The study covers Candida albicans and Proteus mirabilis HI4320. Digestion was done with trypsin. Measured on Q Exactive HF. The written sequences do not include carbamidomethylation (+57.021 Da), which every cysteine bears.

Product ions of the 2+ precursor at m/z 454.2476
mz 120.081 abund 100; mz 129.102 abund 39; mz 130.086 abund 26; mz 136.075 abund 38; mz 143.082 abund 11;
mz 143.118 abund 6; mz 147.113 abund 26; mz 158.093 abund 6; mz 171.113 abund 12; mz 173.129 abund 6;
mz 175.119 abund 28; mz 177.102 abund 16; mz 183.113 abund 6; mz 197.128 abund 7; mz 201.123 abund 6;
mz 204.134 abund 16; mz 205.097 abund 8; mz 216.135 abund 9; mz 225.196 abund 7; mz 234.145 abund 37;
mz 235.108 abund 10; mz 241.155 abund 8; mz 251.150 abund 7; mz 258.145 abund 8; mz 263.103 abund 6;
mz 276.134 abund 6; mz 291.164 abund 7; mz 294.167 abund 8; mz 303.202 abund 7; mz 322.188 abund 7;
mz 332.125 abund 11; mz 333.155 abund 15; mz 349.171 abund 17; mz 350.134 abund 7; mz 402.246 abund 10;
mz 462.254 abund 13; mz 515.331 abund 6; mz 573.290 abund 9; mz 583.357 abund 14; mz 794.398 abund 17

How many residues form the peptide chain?
8 residues in total.

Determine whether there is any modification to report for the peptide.
No reportable modification.

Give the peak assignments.
147.113	y1 +K
234.145	y2 +S
349.171	y3 +D
462.254	y4 +L
794.398	y7 +GFQ
171.113	b2 +IG
129.102	y1-H2O
130.086	y1-NH3
216.135	y2-H2O
573.290	y5-NH3
143.118	a2
177.102	int GF-CO
205.097	int GF
276.134	int FQ
333.155	int GFQ
120.081	F immonium

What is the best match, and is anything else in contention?
IGFQLDSK (confidence 0.99)

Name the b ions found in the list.
b2.

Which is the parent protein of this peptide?
ABC transporter, ATP-binding protein (PMI1176, B4EVW3, Proteus mirabilis), residues 13 to 20.

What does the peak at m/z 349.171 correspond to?
The ion y3 gives the peak at m/z 349.171; it corresponds to the last 3 residues (DSK), charge 1+.

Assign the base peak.
You are looking at F immonium at m/z 120.081, which corresponds to the immonium ion of phenylalanine.